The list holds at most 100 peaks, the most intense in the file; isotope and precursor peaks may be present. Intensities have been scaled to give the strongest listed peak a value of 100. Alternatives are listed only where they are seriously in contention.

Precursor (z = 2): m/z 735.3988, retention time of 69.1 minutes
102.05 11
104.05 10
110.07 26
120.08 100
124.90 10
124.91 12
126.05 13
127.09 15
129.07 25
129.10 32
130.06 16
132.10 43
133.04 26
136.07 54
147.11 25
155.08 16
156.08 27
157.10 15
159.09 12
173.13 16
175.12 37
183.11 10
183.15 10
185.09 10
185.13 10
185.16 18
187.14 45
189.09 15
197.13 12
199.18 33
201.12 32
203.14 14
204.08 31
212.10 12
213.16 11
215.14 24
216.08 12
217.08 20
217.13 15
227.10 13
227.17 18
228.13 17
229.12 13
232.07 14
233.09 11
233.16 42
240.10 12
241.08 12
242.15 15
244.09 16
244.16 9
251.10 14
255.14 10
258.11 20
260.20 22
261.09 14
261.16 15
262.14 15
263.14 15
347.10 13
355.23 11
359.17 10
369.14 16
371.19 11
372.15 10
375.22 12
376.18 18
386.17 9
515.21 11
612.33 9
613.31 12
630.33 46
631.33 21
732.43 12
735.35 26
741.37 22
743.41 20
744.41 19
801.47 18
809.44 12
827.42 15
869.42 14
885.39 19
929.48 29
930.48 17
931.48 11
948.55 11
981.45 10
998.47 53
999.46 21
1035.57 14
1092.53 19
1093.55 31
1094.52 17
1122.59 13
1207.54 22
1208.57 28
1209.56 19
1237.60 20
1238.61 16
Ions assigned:
ion	m/z
y1+	132.10
y2+	203.14
b2+	227.17
b3+	355.23
b5+	612.33
b6+	741.37
b8+	998.47
y2-H2O+	185.13
y3-H2O+	242.15
b8-NH3+	981.45
b9-H2O+	1093.55
b9-NH3+	1094.52
a2+	199.18
immonium E	102.05
Call: LIQEQEQELVGAL (0.90)
Modified residues: none | Formula: C64H108N16O23 | Calculated mass: 1468.7773 Da | Mass error: +3.9 ppm | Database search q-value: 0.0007 | Protein: Aldehyde dehydrogenase, dimeric NADP-preferring (ALDH3A1, P30838) | Residues: 36-48 | Organism: Homo sapiens | Peptide ends: one end was not made by the enzyme

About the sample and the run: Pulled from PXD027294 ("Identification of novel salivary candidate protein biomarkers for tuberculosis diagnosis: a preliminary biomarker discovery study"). Biological source: Homo sapiens. Salivary proteins methanol/chloroform precipitated, FASP trypsin digestion, C18 desalting; nanoLC C18 (60 min 6-40% acetonitrile gradient) on Q Exactive Orbitrap, top-10 data-dependent acquisition, positive mode. Sample details: material: saliva. Digest: trypsin. Fragment spectra were generated by HCD and measured on Q Exactive.